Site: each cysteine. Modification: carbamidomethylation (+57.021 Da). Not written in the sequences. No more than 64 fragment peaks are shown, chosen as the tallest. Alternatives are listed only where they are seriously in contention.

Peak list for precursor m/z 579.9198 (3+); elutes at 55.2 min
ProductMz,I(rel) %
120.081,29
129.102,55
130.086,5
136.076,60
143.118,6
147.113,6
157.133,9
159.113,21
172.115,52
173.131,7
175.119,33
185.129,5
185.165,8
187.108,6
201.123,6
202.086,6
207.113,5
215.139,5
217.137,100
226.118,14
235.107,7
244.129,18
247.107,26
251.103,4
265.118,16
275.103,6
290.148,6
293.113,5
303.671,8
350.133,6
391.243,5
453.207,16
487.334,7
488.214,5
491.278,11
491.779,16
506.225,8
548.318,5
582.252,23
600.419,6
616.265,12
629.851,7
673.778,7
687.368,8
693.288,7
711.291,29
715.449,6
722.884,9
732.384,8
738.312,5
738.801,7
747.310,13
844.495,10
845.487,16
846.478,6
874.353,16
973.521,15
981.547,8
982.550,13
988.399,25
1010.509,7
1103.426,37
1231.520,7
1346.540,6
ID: MIFDKDNYEEYDR
ID confidence: 99%
Calculated monoisotopic mass: 1736.7352 Da
Error: +1.4 ppm
Share of listed intensity explained: 50%
Ions assigned: {"Imm-F": 120.081, "Imm-Y": 136.076, "y1": 175.119, "a2": 217.137, "int(DK)": 244.129, "y2": 290.148, "y3": 453.207, "int(FDKD)": 506.225, "y4": 582.252, "y9^2+": 616.265, "y10^2+": 673.778, "y5-18": 693.288, "y5": 711.291, "y11-18^2+": 738.312, "y11-17^2+": 738.801, "y11^2+": 747.310, "y6": 874.353, "y7": 988.399, "y8": 1103.426, "y9": 1231.520, "y10": 1346.540}
Probable co-eluting peptide: EYADYLHEDLAIRK [z=3] - y1 147.113, b2 293.113, y4 487.334, y5 600.419, y6 715.449, y8 981.547

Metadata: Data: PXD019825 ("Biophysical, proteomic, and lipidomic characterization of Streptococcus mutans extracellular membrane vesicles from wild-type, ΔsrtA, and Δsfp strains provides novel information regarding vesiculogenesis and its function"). The sample comes from Streptococcus mutans serotype C. Sample details: material: cytoplasmic membrane; medium: Terleckyj defined medium; genotype: wild type. Proteolysis: trypsin. The instrument in this experiment was Q Exactive HF.